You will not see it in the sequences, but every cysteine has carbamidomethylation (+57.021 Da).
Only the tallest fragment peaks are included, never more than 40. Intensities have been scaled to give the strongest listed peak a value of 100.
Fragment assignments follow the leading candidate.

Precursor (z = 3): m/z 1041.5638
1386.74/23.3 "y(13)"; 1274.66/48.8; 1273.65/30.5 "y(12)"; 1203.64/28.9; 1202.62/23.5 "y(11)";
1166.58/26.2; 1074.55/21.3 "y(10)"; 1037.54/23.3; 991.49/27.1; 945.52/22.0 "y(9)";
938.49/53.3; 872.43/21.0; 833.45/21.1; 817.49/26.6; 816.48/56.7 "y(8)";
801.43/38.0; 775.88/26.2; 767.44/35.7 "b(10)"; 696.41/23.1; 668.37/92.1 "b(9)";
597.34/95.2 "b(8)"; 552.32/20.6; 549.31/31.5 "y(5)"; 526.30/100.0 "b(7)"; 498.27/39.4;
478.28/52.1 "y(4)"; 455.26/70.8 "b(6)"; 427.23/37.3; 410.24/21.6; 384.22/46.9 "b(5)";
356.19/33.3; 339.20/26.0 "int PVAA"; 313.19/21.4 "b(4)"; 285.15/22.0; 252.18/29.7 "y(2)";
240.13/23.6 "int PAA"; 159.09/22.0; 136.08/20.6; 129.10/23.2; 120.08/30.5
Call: AVAAAAAAAVTPAAIAAATTTLAQEEPVAAPEPK(+8.01)
Assignment confidence: 90%
Mods: a heavy SILAC label on K34
Elemental formula: C131[13C]6H228N34[15N]2O46
Precursor mass error: -1.8 ppm
Protein's organism: Homo sapiens
Observed mass: 3121.670 Da
Residues the ladder does not order: A1-A4, T11-T21, P27-A29, P31-E32, P33-K34

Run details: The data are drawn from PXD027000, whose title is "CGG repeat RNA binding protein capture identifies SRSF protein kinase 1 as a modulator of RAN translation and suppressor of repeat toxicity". Taxon: Homo sapiens. Enzyme: trypsin. Measured on Orbitrap Fusion (HCD).